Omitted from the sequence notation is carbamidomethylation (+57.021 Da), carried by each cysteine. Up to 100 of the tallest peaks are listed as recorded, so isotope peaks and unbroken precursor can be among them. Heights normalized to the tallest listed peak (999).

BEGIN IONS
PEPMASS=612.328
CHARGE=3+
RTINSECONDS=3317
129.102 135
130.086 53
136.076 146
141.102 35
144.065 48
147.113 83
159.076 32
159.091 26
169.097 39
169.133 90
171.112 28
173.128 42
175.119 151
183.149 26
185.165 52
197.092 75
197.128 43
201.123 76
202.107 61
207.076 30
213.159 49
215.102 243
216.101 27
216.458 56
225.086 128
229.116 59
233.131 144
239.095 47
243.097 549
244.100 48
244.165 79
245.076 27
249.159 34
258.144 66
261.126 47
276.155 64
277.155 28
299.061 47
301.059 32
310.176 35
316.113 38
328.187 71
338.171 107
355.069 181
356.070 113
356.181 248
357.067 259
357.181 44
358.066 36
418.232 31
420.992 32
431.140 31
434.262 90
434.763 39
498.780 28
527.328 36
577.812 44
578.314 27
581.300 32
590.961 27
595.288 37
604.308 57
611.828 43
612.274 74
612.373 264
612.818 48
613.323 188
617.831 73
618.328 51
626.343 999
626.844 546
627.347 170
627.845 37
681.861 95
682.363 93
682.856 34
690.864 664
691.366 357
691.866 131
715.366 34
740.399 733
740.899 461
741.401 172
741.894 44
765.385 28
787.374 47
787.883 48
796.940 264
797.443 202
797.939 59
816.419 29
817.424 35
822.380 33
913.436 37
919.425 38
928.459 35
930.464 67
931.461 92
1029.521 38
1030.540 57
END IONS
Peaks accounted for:
141.10	internal-PA-CO
144.07	a1
159.08	internal-AS
169.10	internal-PA
175.12	y1
185.17	internal-LV-CO
201.12	internal-VE-CO
213.16	internal-LV
215.10	a2
225.09	b2-H2O
229.12	internal-VE
243.10	b2
244.10	b2 isotope
328.19	a3
338.17	b3-H2O
356.18	b3
357.18	b3 isotope
434.26	y8 2+
434.76	y8 2+ isotope
498.78	y9 2+
527.33	y5
577.81	y11 2+
578.31	y11 2+ isotope
617.83	y12-NH3 2+
618.33	y12-NH3 2+ isotope
626.34	y12 2+
626.84	y12 2+ isotope
627.35	y12 2+ 2nd isotope
627.85	y12 2+ 3rd isotope
681.86	y13-H2O 2+
682.36	y13-H2O 2+ isotope
690.86	y13 2+
691.37	y13 2+ isotope
691.87	y13 2+ 2nd isotope
740.40	y14 2+
740.90	y14 2+ isotope
741.40	y14 2+ 2nd isotope
796.94	y15 2+
797.44	y15 2+ isotope
797.94	y15 2+ 2nd isotope
Interpretation: (+42.01)-EALVEPASESPRPALAR - 75%; or something else - 25%

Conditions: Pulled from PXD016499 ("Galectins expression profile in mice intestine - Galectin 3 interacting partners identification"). Source organism: Mus musculus. Sample details: strain: C57BL/6; material: jejunum enterocytes. Proteolytic enzyme: trypsin. The spectra were recorded with HCD fragmentation.